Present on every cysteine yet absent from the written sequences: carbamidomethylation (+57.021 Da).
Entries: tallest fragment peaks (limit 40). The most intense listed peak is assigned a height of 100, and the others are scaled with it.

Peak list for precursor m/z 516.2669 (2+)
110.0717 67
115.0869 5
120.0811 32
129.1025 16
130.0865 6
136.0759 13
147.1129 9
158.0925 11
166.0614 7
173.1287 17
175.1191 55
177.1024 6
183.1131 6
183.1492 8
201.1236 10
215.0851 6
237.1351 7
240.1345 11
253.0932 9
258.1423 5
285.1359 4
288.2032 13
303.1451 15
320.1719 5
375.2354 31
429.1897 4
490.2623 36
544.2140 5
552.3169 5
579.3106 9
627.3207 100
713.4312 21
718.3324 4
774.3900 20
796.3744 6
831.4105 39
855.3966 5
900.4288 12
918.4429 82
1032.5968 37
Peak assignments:
175.1191: y1
288.2032: y2
375.2354: y3
490.2623: y4
627.3207: y5
774.3900: y6
831.4105: y7
918.4429: y8
201.1236: b2
258.1423: b3
158.0925: y1-NH3
900.4288: y8-H2O
183.1131: b2-H2O
240.1345: b3-H2O
173.1287: a2
253.0932: internal-HD
285.1359: internal-FH
429.1897: internal-SGFH
110.0717: Imm-H
120.0811: Imm-F
Best match: ISGFHDSIR, probability 99%
Modified residues: none
Chemical formula: C45H70N14O14
Monoisotopic mass: 1030.5196 Da
Precursor mass error: -0.3 ppm
Bonds covered: 8 of 8
Order not shown by the fragments: none

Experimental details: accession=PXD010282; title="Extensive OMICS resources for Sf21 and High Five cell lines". Organisms in this study: Spodoptera frugiperda and Trichoplusia ni. The sample: strain: Sf21; material: cells; extract: tryptic peptides, high pH reversed-phase prefractionated; method: MaxQuant Andromeda peak list, HCD FTMS. Proteolytic enzyme: trypsin. Multiply charged fragments may be listed at their singly charged m/z, since the data were charge-deconvoluted.